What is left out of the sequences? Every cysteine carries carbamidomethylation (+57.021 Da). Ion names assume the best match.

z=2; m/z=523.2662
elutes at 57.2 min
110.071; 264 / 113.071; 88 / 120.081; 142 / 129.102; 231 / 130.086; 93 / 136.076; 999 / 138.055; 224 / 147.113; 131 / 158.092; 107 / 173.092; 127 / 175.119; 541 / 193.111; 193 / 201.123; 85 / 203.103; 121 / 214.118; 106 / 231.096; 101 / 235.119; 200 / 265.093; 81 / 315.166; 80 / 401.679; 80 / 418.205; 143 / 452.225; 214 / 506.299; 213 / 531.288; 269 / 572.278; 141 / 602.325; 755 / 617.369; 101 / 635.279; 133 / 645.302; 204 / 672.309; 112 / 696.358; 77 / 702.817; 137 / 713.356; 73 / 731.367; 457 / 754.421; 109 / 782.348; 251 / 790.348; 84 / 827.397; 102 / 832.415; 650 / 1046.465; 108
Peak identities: {"158.092": "y1-NH3", "175.119": "y1", "214.118": "b3", "315.166": "b4", "418.205": "y3", "531.288": "y4", "602.325": "y5", "713.356": "y6-H2O", "731.367": "y6", "832.415": "y7"}
Proposed peptide: GGVTEALNER - 0.99
Explained intensity: 38%
Backbone bonds with an ion: 6 of 9
Source protein: Serine/threonine-protein kinase RIO3 (Riok3, Q9DBU3)
Taxon: Mus musculus
Precursor neutral mass: 1044.518 Da
Order taken from the database: G1-V3, N8-E9

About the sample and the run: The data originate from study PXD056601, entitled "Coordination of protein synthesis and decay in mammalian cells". Sample source (organism): Mus musculus. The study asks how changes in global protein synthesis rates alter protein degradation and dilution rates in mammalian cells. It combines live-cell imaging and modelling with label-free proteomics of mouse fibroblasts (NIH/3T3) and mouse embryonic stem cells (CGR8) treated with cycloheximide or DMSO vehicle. The protease used was trypsin. Run on Orbitrap Exploris 480, fragmented with HCD.